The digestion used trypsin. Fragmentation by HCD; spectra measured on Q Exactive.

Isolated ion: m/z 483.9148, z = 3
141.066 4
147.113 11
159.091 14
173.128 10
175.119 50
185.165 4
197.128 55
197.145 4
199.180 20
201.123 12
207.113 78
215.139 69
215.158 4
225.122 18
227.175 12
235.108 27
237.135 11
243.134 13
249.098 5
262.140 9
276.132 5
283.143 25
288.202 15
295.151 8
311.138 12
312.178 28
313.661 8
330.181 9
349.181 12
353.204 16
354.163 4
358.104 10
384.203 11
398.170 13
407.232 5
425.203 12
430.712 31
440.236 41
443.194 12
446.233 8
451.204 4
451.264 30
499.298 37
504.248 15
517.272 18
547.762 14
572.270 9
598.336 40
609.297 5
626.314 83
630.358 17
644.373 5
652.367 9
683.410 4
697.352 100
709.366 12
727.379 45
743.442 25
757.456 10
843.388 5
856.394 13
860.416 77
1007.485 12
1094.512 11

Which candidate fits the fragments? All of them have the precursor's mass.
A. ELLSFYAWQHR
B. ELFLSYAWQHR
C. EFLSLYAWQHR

A fits best.

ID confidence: secure
Peaks accounted for: 159.09 is imm(W), 173.13 is int. LS-28, 175.12 is y1, 199.18 is int. LL-28, 201.12 is int. LS, 207.11 is int. SF-28, 215.14 is a2, 225.12 is b2-18, 227.18 is int. LL, 235.11 is int. SF, 243.13 is b2, 283.14 is int. FY-28, 295.15 is y2-17, 311.14 is int. FY, 312.18 is y2, 313.66 is y4^2, 349.18 is y5^2, 398.17 is int. SFY, 430.71 is y6^2, 440.24 is y3, 504.25 is y7^2, 547.76 is y8^2, 626.31 is y4, 697.35 is y5, 843.39 is y6-17, 860.42 is y6, 1007.49 is y7, 1094.51 is y8